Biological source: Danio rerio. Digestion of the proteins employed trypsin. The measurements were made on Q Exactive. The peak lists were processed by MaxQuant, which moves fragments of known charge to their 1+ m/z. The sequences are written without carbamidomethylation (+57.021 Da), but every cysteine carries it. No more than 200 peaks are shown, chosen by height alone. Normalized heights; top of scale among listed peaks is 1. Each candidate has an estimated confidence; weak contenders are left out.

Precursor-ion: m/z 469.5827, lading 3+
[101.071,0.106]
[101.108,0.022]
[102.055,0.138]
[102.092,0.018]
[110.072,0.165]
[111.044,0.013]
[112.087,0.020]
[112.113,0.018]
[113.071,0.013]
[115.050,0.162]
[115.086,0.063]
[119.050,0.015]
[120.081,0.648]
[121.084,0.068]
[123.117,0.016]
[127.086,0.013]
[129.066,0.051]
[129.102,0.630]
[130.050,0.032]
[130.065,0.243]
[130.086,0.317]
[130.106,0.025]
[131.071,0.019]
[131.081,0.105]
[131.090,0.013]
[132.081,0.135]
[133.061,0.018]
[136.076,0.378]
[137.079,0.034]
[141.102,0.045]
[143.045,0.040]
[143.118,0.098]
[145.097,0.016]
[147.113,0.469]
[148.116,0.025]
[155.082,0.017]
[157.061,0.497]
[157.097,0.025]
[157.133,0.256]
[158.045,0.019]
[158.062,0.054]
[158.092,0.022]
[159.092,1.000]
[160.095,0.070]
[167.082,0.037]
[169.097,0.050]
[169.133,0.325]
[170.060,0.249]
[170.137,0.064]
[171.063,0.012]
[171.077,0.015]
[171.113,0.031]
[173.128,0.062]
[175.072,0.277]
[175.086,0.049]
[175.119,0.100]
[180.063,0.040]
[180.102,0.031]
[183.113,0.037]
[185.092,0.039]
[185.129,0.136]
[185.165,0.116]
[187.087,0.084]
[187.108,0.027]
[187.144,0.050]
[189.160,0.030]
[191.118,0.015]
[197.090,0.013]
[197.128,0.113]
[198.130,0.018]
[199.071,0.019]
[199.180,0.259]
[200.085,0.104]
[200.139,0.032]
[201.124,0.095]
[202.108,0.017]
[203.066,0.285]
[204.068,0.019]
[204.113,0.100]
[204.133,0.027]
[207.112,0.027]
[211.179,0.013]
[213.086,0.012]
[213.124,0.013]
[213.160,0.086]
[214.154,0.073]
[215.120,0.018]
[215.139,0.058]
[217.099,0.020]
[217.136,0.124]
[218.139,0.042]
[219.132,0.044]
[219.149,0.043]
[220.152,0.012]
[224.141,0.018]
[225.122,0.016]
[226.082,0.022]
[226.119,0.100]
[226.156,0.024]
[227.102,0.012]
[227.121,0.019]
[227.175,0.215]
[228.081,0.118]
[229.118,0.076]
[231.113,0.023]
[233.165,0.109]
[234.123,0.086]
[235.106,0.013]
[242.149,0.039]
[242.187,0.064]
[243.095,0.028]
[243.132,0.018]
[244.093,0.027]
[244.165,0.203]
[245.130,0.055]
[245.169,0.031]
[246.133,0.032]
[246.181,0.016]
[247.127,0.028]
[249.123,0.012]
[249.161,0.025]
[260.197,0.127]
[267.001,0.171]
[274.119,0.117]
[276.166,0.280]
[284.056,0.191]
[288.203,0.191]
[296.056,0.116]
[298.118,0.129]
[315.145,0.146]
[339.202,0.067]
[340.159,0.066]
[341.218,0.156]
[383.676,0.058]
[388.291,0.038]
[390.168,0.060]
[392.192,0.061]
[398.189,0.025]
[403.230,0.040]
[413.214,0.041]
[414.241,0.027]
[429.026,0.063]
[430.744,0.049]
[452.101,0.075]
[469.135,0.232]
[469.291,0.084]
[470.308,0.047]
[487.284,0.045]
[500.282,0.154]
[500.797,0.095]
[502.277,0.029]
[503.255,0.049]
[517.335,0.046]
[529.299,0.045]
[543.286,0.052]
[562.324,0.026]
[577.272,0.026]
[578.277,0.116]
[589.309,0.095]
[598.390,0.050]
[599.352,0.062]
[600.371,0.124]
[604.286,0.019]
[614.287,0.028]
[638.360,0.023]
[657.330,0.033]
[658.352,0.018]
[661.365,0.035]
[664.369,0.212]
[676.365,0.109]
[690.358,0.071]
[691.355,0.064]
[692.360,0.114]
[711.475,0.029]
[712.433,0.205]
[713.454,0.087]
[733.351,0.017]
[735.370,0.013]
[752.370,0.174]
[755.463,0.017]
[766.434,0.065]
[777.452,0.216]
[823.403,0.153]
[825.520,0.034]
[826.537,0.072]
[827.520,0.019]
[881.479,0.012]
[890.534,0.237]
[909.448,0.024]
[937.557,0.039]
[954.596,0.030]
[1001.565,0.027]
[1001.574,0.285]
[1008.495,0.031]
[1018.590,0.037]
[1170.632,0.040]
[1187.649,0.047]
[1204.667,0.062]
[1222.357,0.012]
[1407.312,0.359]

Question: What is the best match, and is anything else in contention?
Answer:
- SDWQLIM(ox)ELKK | probable

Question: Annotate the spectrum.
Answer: 101.071 (Q immonium) | 101.108 (K immonium) | 102.055 (E immonium) | 129.102 (y1-H2O) | 130.086 (y1-NH3) | 147.113 (y1) | 148.116 (y1+i) | 159.092 (W immonium) | 160.095 (W immonium+i) | 175.072 (a2) | 203.066 (b2) | 204.068 (b2+i) | 388.291 (y3) | 390.168 (internal IM(ox)E) | 500.797 (y8-H2O²⁺) | 503.255 (internal LIM(ox)E) | 517.335 (y4) | 600.371 (y5-CH4SO) | 664.369 (y5) | 713.454 (y6-CH4SO) | 777.452 (y6) | 826.537 (y7-CH4SO) | 890.534 (y7) | 954.596 (y8-CH4SO) | 1001.574 (y8-NH3) | 1018.590 (y8) | 1187.649 (y9-NH3) | 1204.667 (y9)

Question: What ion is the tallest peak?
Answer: The ion W immonium gives the peak at m/z 159.092; it corresponds to the immonium ion of tryptophan.

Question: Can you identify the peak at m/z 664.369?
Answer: Peak at m/z 664.369, assigned y5: the last 5 residues (MELKK), charge 1+.

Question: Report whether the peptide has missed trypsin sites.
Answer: Count: 1. Location: after K10.